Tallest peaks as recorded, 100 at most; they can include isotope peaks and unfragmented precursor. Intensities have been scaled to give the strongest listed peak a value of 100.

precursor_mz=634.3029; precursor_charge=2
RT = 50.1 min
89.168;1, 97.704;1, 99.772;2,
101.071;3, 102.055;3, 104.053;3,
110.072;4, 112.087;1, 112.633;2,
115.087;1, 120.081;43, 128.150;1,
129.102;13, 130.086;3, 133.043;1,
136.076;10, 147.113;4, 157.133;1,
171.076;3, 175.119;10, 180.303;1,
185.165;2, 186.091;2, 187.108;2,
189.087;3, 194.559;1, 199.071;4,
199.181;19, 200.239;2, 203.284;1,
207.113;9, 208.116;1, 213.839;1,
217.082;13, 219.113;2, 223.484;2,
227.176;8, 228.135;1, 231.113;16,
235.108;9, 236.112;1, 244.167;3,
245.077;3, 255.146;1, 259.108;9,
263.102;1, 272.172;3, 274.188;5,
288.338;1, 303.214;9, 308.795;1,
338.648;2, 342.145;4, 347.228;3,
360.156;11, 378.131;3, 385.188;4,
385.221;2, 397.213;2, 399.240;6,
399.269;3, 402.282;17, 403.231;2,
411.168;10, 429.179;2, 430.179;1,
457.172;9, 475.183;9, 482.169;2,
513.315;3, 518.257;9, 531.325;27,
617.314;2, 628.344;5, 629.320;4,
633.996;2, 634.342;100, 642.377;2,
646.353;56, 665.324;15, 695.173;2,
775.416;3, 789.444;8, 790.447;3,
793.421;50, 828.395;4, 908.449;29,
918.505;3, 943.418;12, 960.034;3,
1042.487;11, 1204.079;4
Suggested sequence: [Gln->pyro-Glu]-QFTDFDEVRK
Match confidence: 0.99
Not ruled out: none
Modifications: cyclisation to pyroglutamate on the N-terminus
Chemical formula: C57H82N14O19
Precursor error: +2.5 ppm
Explained intensity: 53%
Backbone bonds with an ion: 8 of 9
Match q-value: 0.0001
Precursor neutral mass: 1266.591 Da
What each peak is: 101.07 (immonium Q), 102.06 (immonium E), 112.09 (immonium R-NH3), 120.08 (immonium F), 129.10 (y1-H2O), 130.09 (y1-NH3), 147.11 (y1), 189.09 (int TD-CO), 199.07 (int TD-H2O), 217.08 (int TD), 231.11 (a2), 235.11 (int DF-CO), 236.11 (int DF-CO M+1), 245.08 (int DE), 259.11 (b2), 263.10 (int DF), 303.21 (y2), 342.15 (b3-H2O), 360.16 (b3), 378.13 (int DFD), 385.22 (int EVR), 397.21 (y6++), 402.28 (y3), 457.17 (b4-H2O), 475.18 (b4), 513.32 (y4-H2O), 531.33 (y4), 628.34 (y5-H2O), 629.32 (y5-NH3), 646.35 (y5), 775.42 (y6-H2O), 793.42 (y6), 908.45 (y7)

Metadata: Taxonomy: Schistosoma mansoni. The protease here was trypsin.